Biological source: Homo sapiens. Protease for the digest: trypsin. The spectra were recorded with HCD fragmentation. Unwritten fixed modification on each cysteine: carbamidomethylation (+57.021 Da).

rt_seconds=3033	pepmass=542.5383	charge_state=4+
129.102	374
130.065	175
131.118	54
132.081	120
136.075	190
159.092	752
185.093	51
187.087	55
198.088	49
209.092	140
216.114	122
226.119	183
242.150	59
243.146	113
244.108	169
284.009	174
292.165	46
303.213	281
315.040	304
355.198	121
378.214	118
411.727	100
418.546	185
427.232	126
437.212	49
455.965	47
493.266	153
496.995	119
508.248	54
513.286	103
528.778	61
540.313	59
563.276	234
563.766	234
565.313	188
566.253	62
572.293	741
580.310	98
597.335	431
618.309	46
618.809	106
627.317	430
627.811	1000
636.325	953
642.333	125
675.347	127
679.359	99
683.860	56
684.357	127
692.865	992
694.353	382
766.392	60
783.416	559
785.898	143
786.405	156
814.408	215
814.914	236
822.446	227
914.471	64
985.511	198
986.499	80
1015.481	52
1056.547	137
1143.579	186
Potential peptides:
  NKPSLGWLQSAYKEFDRK - confident
Molecular formula: C99H151N27O28 | Calculated monoisotopic mass: 2166.1222 Da | Backbone bonds with an ion: 14 of 17 | Protein: Rho GTPase-activating protein 8 (ARHGAP8, P85298) | Position in protein: 83-100 | Species: Homo sapiens | Order not shown by the fragments: N1-K2, F15-D16, R17-K18
Fragment assignments: y1-H2O at 129.10 | immonium Y at 136.08 | immonium W at 159.09 | int PS at 185.09 | int GW-CO at 216.11 | b2-NH3 at 226.12 | int LQ at 242.15 | b2 at 243.15 | int GW at 244.11 | int YK at 292.17 | y2 at 303.21 | int PSLG at 355.20 | y6 2+ at 411.73 | b4 at 427.23 | y7 2+ at 493.27 | y8 2+ at 528.78 | b5 at 540.31 | y4 at 565.31 | y9 2+ at 572.29 | b6-NH3 at 580.31 | b6 at 597.34 | y10-H2O 2+ at 627.32 | y10-NH3 2+ at 627.81 | y10 2+ at 636.33 | y16 3+ at 642.33 | y11-H2O 2+ at 683.86 | y11-NH3 2+ at 684.36 | y11 2+ at 692.87 | y5 at 694.35 | b7-NH3 at 766.39 | b7 at 783.42 | y12 2+ at 785.90 | y12 2+ isotope at 786.41 | y13 2+ at 814.41 | y13 2+ isotope at 814.91 | y6 at 822.45 | y15 2+ at 914.47 | y7 at 985.51 | y8 at 1056.55 | y9 at 1143.58